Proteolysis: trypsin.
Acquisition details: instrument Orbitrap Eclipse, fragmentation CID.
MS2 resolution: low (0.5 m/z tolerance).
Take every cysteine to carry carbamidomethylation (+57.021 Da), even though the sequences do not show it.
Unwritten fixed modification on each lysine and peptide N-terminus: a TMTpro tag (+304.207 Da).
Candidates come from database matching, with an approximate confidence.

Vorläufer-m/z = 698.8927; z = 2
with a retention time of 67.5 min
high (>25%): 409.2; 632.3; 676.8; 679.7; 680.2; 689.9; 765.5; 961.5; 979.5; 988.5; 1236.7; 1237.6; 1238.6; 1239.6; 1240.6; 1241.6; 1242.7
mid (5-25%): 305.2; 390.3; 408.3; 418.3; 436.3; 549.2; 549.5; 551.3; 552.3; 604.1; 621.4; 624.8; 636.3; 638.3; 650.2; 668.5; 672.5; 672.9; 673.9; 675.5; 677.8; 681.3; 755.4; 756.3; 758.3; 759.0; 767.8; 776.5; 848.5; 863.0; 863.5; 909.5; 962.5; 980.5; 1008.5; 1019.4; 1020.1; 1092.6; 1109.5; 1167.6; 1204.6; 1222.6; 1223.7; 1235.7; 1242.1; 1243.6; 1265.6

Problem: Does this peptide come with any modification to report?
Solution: None to report.

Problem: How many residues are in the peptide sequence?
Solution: 10 residues long.

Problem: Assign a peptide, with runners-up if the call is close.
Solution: MLSESGVTLR
ID confidence: firm

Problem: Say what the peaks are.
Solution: a1 = 408.3; b1 = 436.3; b2 = 549.5; y6 = 632.3; b3 = 636.3; precursor-H2O²⁺ = 689.9; b4 = 765.5; y8 = 848.5; b6 = 909.5; y9 = 961.5; y9 13C = 962.5; b7 = 1008.5; b8 = 1109.5; b9-H2O = 1204.6; b9 = 1222.6; b9 13C = 1223.7

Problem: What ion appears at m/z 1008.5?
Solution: The ion b7 accounts for m/z 1008.5: the first 7 residues (MLSESGV), charge 1+.

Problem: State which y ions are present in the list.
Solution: y6, y8 and y9.

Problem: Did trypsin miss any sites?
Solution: No, none.

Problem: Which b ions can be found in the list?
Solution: b1, b2, b3, b4, b6, b7, b8 and b9.